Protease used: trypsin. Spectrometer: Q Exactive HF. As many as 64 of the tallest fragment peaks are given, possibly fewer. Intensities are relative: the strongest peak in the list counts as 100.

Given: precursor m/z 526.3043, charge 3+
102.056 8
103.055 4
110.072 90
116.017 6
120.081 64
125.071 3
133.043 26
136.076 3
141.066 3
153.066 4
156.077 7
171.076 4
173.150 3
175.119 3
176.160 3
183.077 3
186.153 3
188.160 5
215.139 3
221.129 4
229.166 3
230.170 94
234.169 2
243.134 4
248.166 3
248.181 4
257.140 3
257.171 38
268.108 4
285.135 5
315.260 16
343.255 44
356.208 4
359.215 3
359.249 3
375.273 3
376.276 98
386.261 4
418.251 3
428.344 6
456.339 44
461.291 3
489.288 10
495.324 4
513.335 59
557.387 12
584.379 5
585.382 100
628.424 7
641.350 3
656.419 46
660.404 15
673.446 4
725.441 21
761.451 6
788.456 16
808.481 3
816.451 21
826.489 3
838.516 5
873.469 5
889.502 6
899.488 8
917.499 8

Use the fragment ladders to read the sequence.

The precursor ion (m/z 526.3043, charge 3+) has a neutral mass of 1575.891 Da.

Here is the y series, read from the C-terminus and starting from water plus a proton (19.018):
y1 376.276: +357.258 = K(+229.16)
y2 513.335: +137.059 = H
y3 660.404: +147.069 = F
y4 761.451: +101.047 = T
Final y -> MH+: 815.45 = a gap that this step does not resolve

b series, N-terminal end first, starting from the mass of a proton (1.007):
b1 343.255: +342.248 = L/I with the terminal +229.16
b2 456.339: +113.084 = L/I
b3 585.382: +129.043 = E
b4 656.419: +71.037 = A
b5 816.451: +160.032 = C(+57.02)
b6 917.499: +101.048 = T
Remainder from the last b ion to MH+ minus water: 641.39 = a gap that this step does not resolve

The spectrum is assigned to [TMT6plex]-LLEAC[Carbamidomethyl]TFHK[TMT6plex], calculated mass 1575.885 Da. The mass differences alone cannot distinguish L from I.

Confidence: 99%
Peak assignments: 376.276 is y1; 513.335 is y2; 257.171 is y2++; 660.404 is y3; 761.451 is y4; 343.255 is b1; 456.339 is b2; 585.382 is b3; 656.419 is b4; 816.451 is b5; 917.499 is b6; 359.249 is y1-NH3; 495.324 is y2-H2O; 899.488 is b6-H2O; 315.260 is a1; 428.344 is a2; 557.387 is a3; 628.424 is a4; 788.456 is a5; 889.502 is a6; 215.139 is int LE-CO; 243.134 is int LE; 257.140 is int FH-CO; 285.135 is int FH; 102.056 is Imm-E; 110.072 is Imm-H; 120.081 is Imm-F; 133.043 is Imm-C(cam); 230.170 is tag ion